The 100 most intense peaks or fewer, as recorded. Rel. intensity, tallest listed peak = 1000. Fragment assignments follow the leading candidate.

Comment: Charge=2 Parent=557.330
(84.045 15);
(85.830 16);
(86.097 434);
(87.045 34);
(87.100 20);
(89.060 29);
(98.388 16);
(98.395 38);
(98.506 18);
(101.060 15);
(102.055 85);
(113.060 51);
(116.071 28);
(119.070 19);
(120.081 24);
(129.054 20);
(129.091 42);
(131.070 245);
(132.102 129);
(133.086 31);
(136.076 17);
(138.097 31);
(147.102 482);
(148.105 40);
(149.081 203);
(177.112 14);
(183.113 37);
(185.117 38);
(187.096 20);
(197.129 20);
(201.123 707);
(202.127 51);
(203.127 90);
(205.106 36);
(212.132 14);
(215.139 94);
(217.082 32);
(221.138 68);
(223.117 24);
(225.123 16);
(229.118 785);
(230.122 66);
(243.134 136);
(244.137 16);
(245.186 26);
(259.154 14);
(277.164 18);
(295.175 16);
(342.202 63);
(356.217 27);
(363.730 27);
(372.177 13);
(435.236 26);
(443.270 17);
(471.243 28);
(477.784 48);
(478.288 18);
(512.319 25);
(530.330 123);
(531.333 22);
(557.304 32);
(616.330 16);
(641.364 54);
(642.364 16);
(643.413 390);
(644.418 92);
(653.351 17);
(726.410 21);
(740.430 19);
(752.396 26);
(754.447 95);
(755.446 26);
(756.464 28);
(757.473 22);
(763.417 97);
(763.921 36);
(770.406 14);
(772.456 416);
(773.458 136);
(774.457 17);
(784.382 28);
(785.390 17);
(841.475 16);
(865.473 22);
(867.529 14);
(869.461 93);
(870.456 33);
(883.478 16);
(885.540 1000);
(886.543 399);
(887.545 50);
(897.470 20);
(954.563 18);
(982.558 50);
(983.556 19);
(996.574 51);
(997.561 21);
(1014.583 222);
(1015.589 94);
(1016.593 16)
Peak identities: 132.10 [y(1)], 245.19 [y(2)], 530.33 [y(4)], 643.41 [y(5)], 772.46 [y(6)], 885.54 [y(7)], 443.27 [y(7)(2+)], 1014.58 [y(8)], 229.12 [b(2)], 342.20 [b(3)], 471.24 [b(4)], 740.43 [b(6)], 435.24 [b(7)(2+)], 982.56 [b(8)], 356.22 [y(3)-18], 512.32 [y(4)-18], 754.45 [y(6)-18], 867.53 [y(7)-18], 996.57 [y(8)-18], 997.56 [y(8)-17], 201.12 [a(2)], 954.56 [a(8)], 215.14 [internal-EL-28], 225.12 [internal-EL-18], 243.13 [internal-EL], 372.18 [internal-ELE], 84.05 [immonium E-18], 86.10 [immonium L/I], 102.06 [immonium E], 87.10 [immonium L/I isotope], 202.13 [a(2) isotope], 230.12 [b(2) isotope], 244.14 [internal-EL isotope], 531.33 [y(4) isotope], 644.42 [y(5) isotope], 755.45 [y(6)-18 isotope], 773.46 [y(6) isotope], 774.46 [y(6) 2nd isotope], 886.54 [y(7) isotope], 887.55 [y(7) 2nd isotope], 983.56 [b(8) isotope], 1015.59 [y(8) isotope], 1016.59 [y(8) 2nd isotope]
Best match: VELEIRELL, 99%
Mods: none; Elemental formula: C50H88N12O16; Monoisotopic mass: 1112.6441 Da; Explained intensity: 70%; Protein: Elongation factor Tu, mitochondrial (TUFM, P49411); Location: 198-206

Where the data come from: The material is from Homo sapiens. Conditions of this sample: strain: HMy2.C1R transfected with HLA-B*40:02; material: B lymphoblastoid cells; extract: HLA class I-bound peptides (W6/32 immunoaffinity, acid elution). The spectra come from peptides that were not subjected to protease digestion. MS instrument: Q Exactive | fragmentation: HCD.